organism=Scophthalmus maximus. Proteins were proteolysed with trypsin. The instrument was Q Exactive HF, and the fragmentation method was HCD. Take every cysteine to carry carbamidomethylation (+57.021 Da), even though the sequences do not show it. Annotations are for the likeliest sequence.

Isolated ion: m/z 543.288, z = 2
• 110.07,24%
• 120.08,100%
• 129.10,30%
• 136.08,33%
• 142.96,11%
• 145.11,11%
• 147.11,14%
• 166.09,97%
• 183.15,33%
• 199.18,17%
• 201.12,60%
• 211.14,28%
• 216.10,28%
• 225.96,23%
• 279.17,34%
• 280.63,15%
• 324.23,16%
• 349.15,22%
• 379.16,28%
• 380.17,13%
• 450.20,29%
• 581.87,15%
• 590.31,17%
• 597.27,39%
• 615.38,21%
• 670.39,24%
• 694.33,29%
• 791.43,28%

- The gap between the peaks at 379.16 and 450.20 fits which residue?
  The interval measures 71.04 and matches alanine (A), residue mass 71.04.

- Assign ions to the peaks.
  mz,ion
120.08,imm. F
136.08,imm. Y
166.09,y1
183.15,internal PI-28
211.14,internal PI
216.10,b2
279.17,y2
324.23,internal PII
379.16,b3
450.20,b4
597.27,b5
694.33,b6

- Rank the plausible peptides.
  TNYAFPIIF [almost certain]

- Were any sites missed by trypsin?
  No site was missed.

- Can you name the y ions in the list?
  y1 and y2.

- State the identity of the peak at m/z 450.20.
  Peak m/z 450.20 -> b4: the first 4 residues (TNYA), charge 1+.